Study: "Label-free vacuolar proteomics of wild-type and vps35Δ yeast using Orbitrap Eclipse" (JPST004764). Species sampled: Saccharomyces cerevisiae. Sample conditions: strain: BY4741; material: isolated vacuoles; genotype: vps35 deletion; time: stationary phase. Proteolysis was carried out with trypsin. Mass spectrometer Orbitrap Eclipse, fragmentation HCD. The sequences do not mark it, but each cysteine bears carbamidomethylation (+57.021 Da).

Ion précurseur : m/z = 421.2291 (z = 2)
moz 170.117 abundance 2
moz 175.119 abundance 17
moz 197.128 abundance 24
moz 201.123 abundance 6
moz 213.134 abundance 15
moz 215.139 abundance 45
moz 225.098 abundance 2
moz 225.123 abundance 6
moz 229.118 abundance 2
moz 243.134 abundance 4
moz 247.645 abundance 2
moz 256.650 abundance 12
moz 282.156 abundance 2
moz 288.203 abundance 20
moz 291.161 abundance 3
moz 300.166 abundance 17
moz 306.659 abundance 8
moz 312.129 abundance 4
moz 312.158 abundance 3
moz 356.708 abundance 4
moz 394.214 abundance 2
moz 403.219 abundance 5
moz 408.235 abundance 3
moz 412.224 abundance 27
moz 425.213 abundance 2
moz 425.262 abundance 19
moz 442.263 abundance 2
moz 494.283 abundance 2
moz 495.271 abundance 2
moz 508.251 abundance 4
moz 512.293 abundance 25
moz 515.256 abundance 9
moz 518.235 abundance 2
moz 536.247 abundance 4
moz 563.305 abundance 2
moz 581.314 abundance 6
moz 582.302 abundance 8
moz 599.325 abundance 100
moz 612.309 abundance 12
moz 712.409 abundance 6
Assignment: ELSSHLR (very strong)
Chemical formula: C35H60N12O12; Calculated mass: 840.4454 Da; Precursor error: -2.0 ppm; Cleavages seen: 6 of 6; From protein: Low-affinity phosphate transporter PHO91 (PHO91, P27514); Taxon: Saccharomyces cerevisiae; Measured neutral mass: 840.444 Da
Explained peaks: [(175.119, "y1"), (288.203, "y2"), (425.262, "y3"), (512.293, "y4"), (256.650, "y4^2"), (599.325, "y5"), (300.166, "y5^2"), (712.409, "y6"), (356.708, "y6^2"), (243.134, "b2"), (408.235, "y3-NH3"), (494.283, "y4-H2O"), (495.271, "y4-NH3"), (247.645, "y4-H2O^2"), (581.314, "y5-H2O"), (582.302, "y5-NH3"), (291.161, "y5-H2O^2"), (225.123, "b2-H2O"), (312.158, "b3-H2O"), (536.247, "b5-H2O"), (215.139, "a2"), (412.224, "prec-H2O^2"), (201.123, "internal LS"), (225.098, "internal SH"), (312.129, "internal SSH"), (425.213, "internal LSSH")]